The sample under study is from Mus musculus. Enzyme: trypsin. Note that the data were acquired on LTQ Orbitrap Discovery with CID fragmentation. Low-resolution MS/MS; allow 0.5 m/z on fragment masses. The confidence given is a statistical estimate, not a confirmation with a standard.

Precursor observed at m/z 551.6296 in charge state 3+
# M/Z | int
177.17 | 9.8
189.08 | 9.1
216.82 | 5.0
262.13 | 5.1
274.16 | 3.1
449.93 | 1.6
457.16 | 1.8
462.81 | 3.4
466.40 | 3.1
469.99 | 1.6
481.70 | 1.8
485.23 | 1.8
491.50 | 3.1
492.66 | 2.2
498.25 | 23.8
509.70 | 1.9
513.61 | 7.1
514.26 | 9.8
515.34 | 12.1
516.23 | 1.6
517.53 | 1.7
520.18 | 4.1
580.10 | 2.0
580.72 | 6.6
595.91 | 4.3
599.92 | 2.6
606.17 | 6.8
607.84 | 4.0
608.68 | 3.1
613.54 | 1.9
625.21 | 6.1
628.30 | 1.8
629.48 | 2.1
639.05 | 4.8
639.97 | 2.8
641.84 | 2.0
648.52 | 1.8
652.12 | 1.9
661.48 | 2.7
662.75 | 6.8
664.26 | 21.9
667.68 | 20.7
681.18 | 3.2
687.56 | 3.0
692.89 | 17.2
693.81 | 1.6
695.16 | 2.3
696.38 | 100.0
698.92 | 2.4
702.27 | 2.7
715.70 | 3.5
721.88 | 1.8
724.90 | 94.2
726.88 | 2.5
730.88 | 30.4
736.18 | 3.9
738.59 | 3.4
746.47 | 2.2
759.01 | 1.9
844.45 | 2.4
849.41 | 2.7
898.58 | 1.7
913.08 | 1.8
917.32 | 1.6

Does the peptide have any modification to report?
Yes. Modification list: carbamidomethylation on the N-terminus and oxidation on M12.

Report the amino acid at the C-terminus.
Lysine, written K.

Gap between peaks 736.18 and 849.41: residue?
The residue mass of leucine or isoleucine (L/I) is 113.08, which matches the gap of 113.23.

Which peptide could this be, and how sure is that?
* (+57.02)-FGGGSVELLKQM(+15.99)VSK (85%)
* something else (15%)

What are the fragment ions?
736.18 -> y6; 849.41 -> y7; 639.05 -> y11 2+; 667.68 -> y12 2+; 696.38 -> y13 2+; 724.90 -> y14 2+; 514.26 -> b10-H2O 2+

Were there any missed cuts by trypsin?
Missed cleavages: 1; C-terminal to K10.

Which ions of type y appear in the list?
y6, y7, y11, y12, y13 and y14.

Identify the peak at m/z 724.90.
Assignment for m/z 724.90: y14 2+, i.e. the last 14 residues (GGGSVELLKQMVSK), charge 2+.